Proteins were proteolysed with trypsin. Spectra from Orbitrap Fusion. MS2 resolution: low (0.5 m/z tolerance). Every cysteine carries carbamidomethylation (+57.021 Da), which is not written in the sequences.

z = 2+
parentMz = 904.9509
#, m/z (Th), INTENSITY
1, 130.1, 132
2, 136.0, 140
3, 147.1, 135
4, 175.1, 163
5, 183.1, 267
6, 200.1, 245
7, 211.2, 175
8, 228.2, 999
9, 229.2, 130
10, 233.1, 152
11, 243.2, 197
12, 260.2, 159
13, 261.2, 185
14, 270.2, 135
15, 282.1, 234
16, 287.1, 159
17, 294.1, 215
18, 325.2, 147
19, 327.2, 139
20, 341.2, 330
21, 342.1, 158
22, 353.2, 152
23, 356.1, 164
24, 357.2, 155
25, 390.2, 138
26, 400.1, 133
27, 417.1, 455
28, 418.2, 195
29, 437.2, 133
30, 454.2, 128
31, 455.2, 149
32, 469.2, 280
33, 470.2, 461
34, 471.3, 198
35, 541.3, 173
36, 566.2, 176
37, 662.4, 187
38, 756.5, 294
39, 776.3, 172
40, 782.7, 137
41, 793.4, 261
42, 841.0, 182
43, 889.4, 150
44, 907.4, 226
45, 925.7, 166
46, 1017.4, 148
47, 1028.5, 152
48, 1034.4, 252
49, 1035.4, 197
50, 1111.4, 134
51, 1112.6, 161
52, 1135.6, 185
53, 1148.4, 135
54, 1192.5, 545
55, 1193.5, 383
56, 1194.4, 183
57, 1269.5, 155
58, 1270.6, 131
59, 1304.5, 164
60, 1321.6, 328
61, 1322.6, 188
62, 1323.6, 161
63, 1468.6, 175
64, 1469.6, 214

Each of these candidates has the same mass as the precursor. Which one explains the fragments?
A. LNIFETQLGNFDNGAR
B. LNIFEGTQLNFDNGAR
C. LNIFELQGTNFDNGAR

B, peptide LNIFEGTQLNFDNGAR.

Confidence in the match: 99%
Labelled peaks: y1 = 175.1 | a2 = 200.1 | b2 or y2-H2O = 228.2 | b3 = 341.2 | y4 = 417.1 | b4-H2O = 470.2 | y7-NH3 = 776.3 | y7 = 793.4 | y8-NH3 = 889.4 | y9-NH3 = 1017.4 | y9 = 1034.4 | y9 iso1 = 1035.4 | b10-H2O = 1112.6 | y10 = 1135.6 | y11 = 1192.5 | y11 iso1 = 1193.5 | y12 = 1321.6 | y12 iso1 = 1322.6 | y13 = 1468.6